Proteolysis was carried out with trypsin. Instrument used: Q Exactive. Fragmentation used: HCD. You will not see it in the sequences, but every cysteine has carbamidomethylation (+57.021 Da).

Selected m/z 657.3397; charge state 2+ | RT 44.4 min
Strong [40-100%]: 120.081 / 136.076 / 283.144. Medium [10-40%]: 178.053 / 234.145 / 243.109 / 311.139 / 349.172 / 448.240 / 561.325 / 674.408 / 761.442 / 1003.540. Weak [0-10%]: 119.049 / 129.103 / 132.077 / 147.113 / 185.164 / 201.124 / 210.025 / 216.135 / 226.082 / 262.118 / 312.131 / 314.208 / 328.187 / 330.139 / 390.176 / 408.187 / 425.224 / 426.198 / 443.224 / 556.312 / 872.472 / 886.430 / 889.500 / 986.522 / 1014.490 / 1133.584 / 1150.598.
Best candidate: YFNQSLIVDSK
Confidence: 99%
Modified residues: none; Calculated mass: 1312.6663 Da; Mass error: -1.1 ppm; Intensity explained: 88%; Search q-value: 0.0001; Neutral mass: 1312.665 Da
Assigned peaks: 136.08 -> imm Y, 283.14 -> a2, 120.08 -> imm F, 1003.54 -> y9, 234.15 -> y2, 761.44 -> y7, 448.24 -> y4, 349.17 -> y3, 561.33 -> y5, 311.14 -> b2, 243.11 -> internal NQ, 674.41 -> y6, 986.52 -> y9-NH3, 129.10 -> y1-H2O, 889.50 -> y8, 147.11 -> y1, 872.47 -> y8-NH3, 314.21 -> internal SLI, 262.12 -> internal FN, 443.22 -> internal NQSL, 312.13 -> internal NQS-H2O, 330.14 -> internal NQS, 201.12 -> internal SL, 216.14 -> y2-H2O, 390.18 -> internal FNQ, 328.19 -> internal IVD, 1133.58 -> y10-NH3